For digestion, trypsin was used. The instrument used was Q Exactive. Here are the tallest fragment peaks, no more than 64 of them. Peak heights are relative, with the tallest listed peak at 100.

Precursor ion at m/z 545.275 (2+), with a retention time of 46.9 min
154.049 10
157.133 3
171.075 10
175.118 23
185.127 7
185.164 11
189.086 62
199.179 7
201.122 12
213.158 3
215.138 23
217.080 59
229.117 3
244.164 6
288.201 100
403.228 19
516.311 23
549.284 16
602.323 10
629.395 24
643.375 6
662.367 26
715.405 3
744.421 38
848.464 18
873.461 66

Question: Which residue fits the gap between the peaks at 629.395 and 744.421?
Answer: A difference of 115.026 is observed; it matches aspartate (D), residue mass 115.027.

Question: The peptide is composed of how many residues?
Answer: Peptide length = 9 residues.

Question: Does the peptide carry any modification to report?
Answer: No, none to report.

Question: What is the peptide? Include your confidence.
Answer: SEEDLLDIR [very high]

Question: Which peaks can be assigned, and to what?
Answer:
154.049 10 unknown
157.133 3 unknown
171.075 10 unknown
175.118 23 y(1)
185.127 7 unknown
185.164 11 unknown
189.086 62 a(2)
199.179 7 unknown
201.122 12 int DL-CO
213.158 3 unknown
215.138 23 unknown
217.080 59 b(2)
229.117 3 int DL
244.164 6 unknown
288.201 100 y(2)
403.228 19 y(3)
516.311 23 y(4)
549.284 16 unknown
602.323 10 unknown
629.395 24 y(5)
643.375 6 unknown
662.367 26 unknown
715.405 3 unknown
744.421 38 y(6)
848.464 18 unknown
873.461 66 y(7)